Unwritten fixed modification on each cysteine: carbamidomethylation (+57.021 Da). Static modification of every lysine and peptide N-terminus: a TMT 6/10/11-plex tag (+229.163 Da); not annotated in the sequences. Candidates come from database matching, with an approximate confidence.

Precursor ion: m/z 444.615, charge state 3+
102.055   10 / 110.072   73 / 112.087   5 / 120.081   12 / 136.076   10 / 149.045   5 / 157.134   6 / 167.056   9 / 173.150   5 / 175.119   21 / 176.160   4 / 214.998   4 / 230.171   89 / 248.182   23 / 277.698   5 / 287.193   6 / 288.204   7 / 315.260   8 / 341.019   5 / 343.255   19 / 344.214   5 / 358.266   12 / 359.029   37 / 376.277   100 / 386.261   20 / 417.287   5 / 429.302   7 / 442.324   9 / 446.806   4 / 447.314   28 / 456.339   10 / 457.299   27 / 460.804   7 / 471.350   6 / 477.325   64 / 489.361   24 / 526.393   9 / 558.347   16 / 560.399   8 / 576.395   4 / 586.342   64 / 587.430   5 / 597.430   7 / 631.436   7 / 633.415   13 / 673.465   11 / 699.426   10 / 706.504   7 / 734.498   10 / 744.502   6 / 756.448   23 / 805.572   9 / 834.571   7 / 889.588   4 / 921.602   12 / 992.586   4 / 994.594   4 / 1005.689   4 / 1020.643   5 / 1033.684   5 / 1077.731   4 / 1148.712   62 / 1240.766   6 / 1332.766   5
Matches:
  GVAELGVTK: 0.99
Chemical formula: C54[13C]8H108N12[15N]2O17
Intensity explained: 45%
Backbone bonds with an ion: 8 of 8
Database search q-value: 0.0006
Protein: Protein FAM32A (FAM32A, Q9Y421)
Location: 16-24
Species: Homo sapiens
Annotated peaks: 102.055 -> imm. E, 230.171 -> whole tag, 287.193 -> b(1)+, 358.266 -> a(2)+, 376.277 -> y(1)+, 386.261 -> b(2)+, 429.302 -> a(3)+, 457.299 -> b(3)+, 477.325 -> y(2)+, 558.347 -> a(4)+, 576.395 -> y(3)+, 586.342 -> b(4)+, 633.415 -> y(4)+, 699.426 -> b(5)+, 756.448 -> b(6)+

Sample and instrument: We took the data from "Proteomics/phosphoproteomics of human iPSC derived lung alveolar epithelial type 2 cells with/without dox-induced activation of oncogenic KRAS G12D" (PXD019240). The origin of the sample is Homo sapiens. Tryptic digestion, TMT 10-plex labelling of eight samples, pooling, basic reversed-phase HPLC into 12 fractions; each fraction analysed directly for proteome and after phosphopeptide enrichment; HCD on Q Exactive HF-X; MaxQuant/Andromeda peak lists. Conditions of this sample: strain: iPSC line with NKX2-1 GFP and SFTPC tdTomato reporters; material: iPSC-derived alveolar epithelial type 2 cells; genotype: doxycycline-inducible KRAS G12D in AAVS1; extract: whole proteome; tmt mix: doxycycline vs vehicle. Proteins were digested with trypsin. MS instrument: Q Exactive HF-X. These are deconvoluted peaks, so an ion of higher charge, the precursor included, can appear at its 1+ m/z.